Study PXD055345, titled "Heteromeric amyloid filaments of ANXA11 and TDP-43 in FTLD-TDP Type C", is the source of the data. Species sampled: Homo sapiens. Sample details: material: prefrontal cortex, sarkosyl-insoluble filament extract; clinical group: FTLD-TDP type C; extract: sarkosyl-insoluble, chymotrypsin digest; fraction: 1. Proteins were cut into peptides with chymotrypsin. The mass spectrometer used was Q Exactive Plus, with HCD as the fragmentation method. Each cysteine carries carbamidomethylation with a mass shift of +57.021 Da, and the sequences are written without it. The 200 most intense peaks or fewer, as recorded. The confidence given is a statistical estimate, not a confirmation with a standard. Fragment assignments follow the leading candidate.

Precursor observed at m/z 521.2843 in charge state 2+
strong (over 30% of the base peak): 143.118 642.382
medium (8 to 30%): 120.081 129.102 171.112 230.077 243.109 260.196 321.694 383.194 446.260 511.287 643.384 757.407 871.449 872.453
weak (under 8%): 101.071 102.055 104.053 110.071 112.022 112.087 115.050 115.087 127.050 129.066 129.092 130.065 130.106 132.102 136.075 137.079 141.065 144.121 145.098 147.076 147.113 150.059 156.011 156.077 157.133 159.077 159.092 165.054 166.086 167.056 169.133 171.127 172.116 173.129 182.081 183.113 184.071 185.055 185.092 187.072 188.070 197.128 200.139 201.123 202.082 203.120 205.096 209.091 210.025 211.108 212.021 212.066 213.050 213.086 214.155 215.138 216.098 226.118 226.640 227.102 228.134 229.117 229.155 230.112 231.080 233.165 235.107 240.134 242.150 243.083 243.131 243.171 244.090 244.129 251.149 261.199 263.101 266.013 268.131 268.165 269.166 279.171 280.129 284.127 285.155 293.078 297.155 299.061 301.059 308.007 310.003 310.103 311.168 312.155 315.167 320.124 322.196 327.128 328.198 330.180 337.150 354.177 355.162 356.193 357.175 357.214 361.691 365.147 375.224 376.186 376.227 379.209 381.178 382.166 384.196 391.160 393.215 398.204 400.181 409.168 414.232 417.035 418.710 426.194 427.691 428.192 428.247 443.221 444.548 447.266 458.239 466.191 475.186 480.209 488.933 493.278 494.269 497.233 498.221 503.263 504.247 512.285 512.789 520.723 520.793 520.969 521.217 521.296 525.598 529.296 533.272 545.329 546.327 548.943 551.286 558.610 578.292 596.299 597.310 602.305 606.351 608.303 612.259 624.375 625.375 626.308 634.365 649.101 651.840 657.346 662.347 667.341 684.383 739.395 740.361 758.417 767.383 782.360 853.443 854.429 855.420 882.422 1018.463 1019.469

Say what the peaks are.
ion	m/z
a2	143.12
y6	642.38
b2	171.11
y8	871.45
y4	446.26
int ND	230.08
int DPVA	383.19
y6 M+1	643.38
y6 2+	321.69
int PVADK	511.29
y2	260.20
y8 M+1	872.45
y7	757.41
y3	375.22
int IN	228.13
b3	285.16
int PV	197.13
int PV-CO	169.13
b4	400.18
y8-NH3	854.43
int ND-CO	202.08
y5	545.33
y1	132.10
a2 M+1	144.12
int PVA	268.17
int DK	244.13
b5	497.23
int IN-CO	200.14
int ADK	315.17
int NDP	327.13
y6-H2O	624.38
int PVADK M+1	512.29
y4 M+1	447.27
y7 M+1	758.42
y6 2+ M+1	322.20
b5-NH3	480.21
int DPVA M+1	384.20
y4-H2O	428.25
int DPV	312.16
b6	596.30
b2 M+1	172.12
y2 M+1	261.20
y2-NH3	243.17
y7-H2O	739.40
y8-H2O	853.44
y3 M+1	376.23
y3-H2O	357.21
int ND M+1	231.08
y6-H2O M+1	625.38
y7 2+	379.21
b7	667.34
int DP	213.09
int DP-CO	185.09
b3-NH3	268.13
b6-H2O	578.29
int VADK	414.23
b8	782.36
int PVA M+1	269.17
int AD	187.07
int AD-CO	159.08

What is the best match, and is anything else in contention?
GINDPVADKL [secure, 99%]